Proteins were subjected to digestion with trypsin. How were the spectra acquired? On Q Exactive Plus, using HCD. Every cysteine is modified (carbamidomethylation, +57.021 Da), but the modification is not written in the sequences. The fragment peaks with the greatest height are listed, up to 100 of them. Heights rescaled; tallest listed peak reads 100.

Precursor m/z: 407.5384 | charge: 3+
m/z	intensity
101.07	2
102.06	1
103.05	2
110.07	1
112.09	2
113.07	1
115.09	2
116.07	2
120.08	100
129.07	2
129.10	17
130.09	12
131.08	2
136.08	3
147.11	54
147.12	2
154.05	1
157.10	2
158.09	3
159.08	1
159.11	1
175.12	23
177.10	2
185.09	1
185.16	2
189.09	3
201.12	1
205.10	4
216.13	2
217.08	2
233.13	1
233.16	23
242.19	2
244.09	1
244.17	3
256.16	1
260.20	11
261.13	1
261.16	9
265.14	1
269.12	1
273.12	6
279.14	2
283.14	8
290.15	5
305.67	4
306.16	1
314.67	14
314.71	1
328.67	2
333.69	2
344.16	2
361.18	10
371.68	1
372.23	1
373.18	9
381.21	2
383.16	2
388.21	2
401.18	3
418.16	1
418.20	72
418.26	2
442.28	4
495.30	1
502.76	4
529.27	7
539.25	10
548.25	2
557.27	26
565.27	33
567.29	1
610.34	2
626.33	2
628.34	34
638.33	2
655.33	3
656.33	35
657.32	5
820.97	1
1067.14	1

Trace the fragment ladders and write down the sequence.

With a charge of 3+, the precursor at m/z 407.5384 amounts to 1219.593 Da as a neutral molecule.

Stepping through the y ions from the C-terminus, beginning from water plus a proton (19.018):
y1 175.12: +156.10 = R
y2 290.15: +115.03 = D
y3 361.18: +71.03 = A
y4 418.20: +57.02 = G
y5 565.27: +147.07 = F
Between the last y ion and the whole peptide (MH+): 655.33 = an unread stretch

Beginning at a proton (1.007), read the b ions from the N-terminus:
b2 217.08: +216.07 = a gap that fits D + T, or E + S (order open)
b3 373.18: +156.10 = R
b5 557.27: +184.09 = a gap that fits P + S (order open)
b6 656.33: +99.06 = V

Partial sequence: [216.07 Da]R[184.09 Da]VFGADR.

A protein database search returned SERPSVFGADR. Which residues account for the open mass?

216.07: SE, 216.075 by calculation
184.09: PS, 184.085 by calculation
Its calculated mass is 1219.595 Da, and the precursor gives 1219.593.

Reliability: 99%
Peak annotations:
GA-CO internal	101.07
immonium E	102.06
immonium R-NH3	112.09
immonium F	120.08
GA internal	129.07
PS-CO internal	157.10
y(1)-NH3	158.09
y(1)	175.12
FG-CO internal	177.10
PS internal	185.09
a(2)	189.09
FG internal	205.10
b(2)	217.08
GAD internal	244.09
y(2)-NH3	273.12
b(5)++	279.14
y(5)++	283.14
y(2)	290.15
b(6)++	328.67
y(3)-NH3	344.16
y(3)	361.18
b(3)	373.18
y(4)-NH3	401.18
y(4)	418.20
y(9)++	502.76
a(5)	529.27
b(5)-H2O	539.25
y(5)-NH3	548.25
b(5)	557.27
y(5)	565.27
y(10)++	567.29
a(6)	628.34
b(6)-H2O	638.33
b(6)	656.33